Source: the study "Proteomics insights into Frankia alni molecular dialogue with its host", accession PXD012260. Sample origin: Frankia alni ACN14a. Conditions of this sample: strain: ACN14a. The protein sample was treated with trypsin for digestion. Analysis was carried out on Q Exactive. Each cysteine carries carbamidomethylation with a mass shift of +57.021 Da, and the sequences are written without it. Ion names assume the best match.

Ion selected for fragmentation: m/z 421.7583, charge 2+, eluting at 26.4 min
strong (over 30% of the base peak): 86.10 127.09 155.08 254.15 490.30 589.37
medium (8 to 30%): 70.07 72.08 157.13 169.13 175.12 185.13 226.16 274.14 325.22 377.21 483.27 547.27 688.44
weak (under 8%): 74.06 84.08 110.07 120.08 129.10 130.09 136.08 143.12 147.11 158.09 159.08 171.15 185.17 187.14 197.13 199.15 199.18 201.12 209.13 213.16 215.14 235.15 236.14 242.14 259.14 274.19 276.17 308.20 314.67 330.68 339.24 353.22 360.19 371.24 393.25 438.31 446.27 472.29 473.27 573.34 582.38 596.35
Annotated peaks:
175.12	y1+
276.17	y2+
377.21	y3+
490.30	y4+
589.37	y5+
688.44	y6+
393.25	y7++
155.08	b2+
254.15	b3+
353.22	b4+
158.09	y1-NH3+
259.14	y2-NH3+
360.19	y3-NH3+
472.29	y4-H2O+
473.27	y4-NH3+
236.14	b3-H2O+
127.09	a2+
226.16	a3+
325.22	a4+
169.13	PV-CO internal
171.15	VV-CO internal
185.17	VL-CO internal
187.14	LT-CO internal
197.13	PV internal
199.15	VV internal
213.16	VL internal
215.14	LT internal
70.07	imm P
72.08	imm V
74.06	imm T
86.10	imm L/I
Call: GPVVLTTR (confidence 99%)
Molecular formula: C37H67N11O11; Calculated mass: 841.5022 Da; Precursor mass error: -0.1 ppm; Backbone bonds with an ion: 7 of 7; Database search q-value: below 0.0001; Source protein: Uncharacterized protein (FRAAL2500, Q0RMU9); Taxon: Frankia alni; Order not fixed by the main ion series: none